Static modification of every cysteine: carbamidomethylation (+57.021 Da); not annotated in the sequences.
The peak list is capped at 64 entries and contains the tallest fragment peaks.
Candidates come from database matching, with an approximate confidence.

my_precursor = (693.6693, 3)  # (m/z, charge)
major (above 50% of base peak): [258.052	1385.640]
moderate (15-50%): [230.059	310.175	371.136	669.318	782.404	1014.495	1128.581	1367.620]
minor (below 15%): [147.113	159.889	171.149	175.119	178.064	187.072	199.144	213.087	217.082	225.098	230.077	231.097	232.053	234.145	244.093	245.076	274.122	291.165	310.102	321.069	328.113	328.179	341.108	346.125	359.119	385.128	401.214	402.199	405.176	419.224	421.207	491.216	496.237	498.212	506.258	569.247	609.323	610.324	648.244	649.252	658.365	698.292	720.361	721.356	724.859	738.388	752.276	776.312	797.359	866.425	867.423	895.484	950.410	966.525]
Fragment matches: 147.113 [y1], 234.145 [y2], 291.165 [y3], 419.224 [y4], 506.258 [y5], 669.318 [y6], 782.404 [y7], 895.484 [y8], 966.525 [y9], 199.144 [b2], 950.410 [b8], 401.214 [y4-H2O], 402.199 [y4-NH3], 310.175 [b3-H2O], 171.149 [a2], 328.113 [internal ETD-H2O], 346.125 [internal ETD]
Candidates, best first:
1) VVETDYDQYALLYSQGSK [confident]
Theoretical neutral mass: 2077.9844 Da
Bond coverage: 11 of 17
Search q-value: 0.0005
Protein: Prostaglandin-H2 D-isomerase (PTGDS, P41222)
Protein positions: 120-137
Measured neutral mass: 2077.986 Da
Order taken from the database: E3-Q8

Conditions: Taxon: Homo sapiens. The digesting enzyme was trypsin. Tandem mass spectra were obtained on Q Exactive. These are deconvoluted peaks, so an ion of higher charge, the precursor included, can appear at its 1+ m/z.